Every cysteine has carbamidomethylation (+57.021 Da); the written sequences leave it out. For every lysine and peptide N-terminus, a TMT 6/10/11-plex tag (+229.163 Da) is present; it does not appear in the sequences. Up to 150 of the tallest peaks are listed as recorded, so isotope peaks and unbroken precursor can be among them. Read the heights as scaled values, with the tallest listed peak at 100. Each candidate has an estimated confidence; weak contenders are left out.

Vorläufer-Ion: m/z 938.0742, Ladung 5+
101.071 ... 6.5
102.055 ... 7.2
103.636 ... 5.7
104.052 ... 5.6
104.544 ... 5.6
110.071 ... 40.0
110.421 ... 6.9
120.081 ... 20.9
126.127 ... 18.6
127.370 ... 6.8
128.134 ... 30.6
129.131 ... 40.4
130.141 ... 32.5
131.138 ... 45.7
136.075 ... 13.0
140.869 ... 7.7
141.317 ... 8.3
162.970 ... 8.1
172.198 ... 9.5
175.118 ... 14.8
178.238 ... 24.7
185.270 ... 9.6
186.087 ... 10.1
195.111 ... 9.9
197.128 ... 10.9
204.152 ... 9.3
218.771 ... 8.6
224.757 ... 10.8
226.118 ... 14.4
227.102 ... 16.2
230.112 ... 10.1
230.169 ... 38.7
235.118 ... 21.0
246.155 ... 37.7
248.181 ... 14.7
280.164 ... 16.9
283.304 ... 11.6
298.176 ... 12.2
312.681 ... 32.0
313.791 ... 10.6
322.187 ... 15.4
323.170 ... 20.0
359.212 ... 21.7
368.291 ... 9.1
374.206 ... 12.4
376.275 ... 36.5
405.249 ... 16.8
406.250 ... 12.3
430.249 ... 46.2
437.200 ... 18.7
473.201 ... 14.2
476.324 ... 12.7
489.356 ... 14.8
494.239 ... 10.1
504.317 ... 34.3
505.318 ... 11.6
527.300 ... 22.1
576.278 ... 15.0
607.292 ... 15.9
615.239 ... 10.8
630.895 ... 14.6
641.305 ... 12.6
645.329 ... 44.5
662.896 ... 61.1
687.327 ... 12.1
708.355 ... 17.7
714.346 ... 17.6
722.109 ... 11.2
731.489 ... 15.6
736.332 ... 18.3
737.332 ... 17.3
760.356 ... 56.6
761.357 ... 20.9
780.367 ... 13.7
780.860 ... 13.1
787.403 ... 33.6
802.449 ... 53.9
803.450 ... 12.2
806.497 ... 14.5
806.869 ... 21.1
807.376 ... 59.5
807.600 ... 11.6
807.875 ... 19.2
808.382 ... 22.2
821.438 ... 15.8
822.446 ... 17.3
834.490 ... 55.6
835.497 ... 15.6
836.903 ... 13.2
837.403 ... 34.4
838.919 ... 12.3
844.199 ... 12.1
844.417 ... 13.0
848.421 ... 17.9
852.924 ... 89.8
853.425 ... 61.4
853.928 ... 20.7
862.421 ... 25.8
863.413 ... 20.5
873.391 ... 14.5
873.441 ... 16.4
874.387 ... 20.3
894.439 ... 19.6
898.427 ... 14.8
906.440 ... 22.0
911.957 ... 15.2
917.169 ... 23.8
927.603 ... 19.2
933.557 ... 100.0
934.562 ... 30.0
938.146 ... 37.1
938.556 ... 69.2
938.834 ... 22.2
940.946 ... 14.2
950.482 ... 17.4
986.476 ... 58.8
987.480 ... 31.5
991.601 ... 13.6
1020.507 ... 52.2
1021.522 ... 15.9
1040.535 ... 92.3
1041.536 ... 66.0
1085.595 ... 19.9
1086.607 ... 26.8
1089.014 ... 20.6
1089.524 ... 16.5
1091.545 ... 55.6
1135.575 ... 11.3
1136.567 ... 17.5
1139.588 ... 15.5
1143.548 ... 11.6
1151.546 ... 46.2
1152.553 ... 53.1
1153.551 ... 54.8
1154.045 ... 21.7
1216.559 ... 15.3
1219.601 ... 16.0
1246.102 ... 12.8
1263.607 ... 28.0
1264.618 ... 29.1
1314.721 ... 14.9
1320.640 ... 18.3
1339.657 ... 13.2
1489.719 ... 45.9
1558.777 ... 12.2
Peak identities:
* 101.071 = Imm-Q
* 102.055 = Imm-E
* 104.052 = Imm-M
* 120.081 = Imm-F
* 126.127 = reporter
* 128.134 = reporter
* 129.131 = reporter
* 130.141 = reporter
* 131.138 = reporter
* 136.075 = Imm-Y
* 175.118 = y1
* 230.112 = int(AAS)
* 230.169 = tag ion
* 246.155 = y2
* 323.170 = y6++
* 359.212 = b1
* 405.249 = int(PPPL)
* 430.249 = b2
* 473.201 = int(PPYD)
* 504.317 = int(PPPLV)
* 505.318 = int(PPPLV) isotope
* 527.300 = b3
* 645.329 = y6
* 760.356 = y7
* 761.357 = y7 isotope
* 780.367 = y14-H2O++
* 780.860 = y14-NH3++
* 806.497 = a6
* 834.490 = b6
* 835.497 = b6 isotope
* 873.441 = y8
* 933.557 = b7
* 934.562 = b7 isotope
* 1020.507 = y9
* 1021.522 = y9 isotope
* 1091.545 = y10
* 1219.601 = y11
* 1320.640 = y12
Candidates, best first:
1. EAPPPLVPPQPAASPPEEDKMPPYDEQTQAFIDAAQEAR	90%
Modifications: only the fixed ones | Monoisotopic mass: 4685.3365 Da | Bonds covered: 14 of 38 | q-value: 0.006 | Measured neutral mass: 4685.335 Da | Order not shown by the fragments: P4-L6, P8-Q27, A34-E37

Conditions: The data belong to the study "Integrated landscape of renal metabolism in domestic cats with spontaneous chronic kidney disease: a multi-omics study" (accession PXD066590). The analysed material came from Felis catus. The sample: material: kidney cortex. Digestion protease: trypsin. The data come from Orbitrap Fusion Lumos.